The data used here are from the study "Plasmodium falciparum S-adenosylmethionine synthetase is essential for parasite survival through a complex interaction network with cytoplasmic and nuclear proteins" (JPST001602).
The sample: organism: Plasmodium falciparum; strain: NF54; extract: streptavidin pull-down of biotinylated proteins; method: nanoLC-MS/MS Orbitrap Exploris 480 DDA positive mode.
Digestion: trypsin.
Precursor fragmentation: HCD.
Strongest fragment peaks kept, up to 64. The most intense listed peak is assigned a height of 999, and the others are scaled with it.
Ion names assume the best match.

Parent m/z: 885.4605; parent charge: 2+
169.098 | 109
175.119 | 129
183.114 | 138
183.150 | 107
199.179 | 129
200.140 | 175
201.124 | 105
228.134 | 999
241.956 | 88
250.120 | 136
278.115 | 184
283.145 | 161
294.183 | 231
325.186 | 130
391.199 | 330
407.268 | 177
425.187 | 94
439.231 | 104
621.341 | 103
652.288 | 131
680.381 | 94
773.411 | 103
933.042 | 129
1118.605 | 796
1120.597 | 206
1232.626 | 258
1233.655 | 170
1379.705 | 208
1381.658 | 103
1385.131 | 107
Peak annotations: y2 at 294.183, y3 at 407.268, y5 at 680.381, y9 at 1118.605, y10 at 1232.626, y11 at 1379.705, b2 at 228.134, b3 at 391.199, a2 at 200.140, internal-NY-CO at 250.120, internal-NY at 278.115, internal-NPL at 325.186, internal-NPLN at 439.231
Rank 1: INYFNPLNNC(cam)ILFK
Probability correct: 0.99
Modified residues: carbamidomethylation on C10
Molecular formula: C83H124N20O21S
Mass error: +5.3 ppm
Explained intensity: 64%
Backbone bonds with an ion: 7 of 13
Observed mass: 1768.906 Da
Order not fixed by the main ion series: I1-N2, P6-N9, C10-I11, F13-K14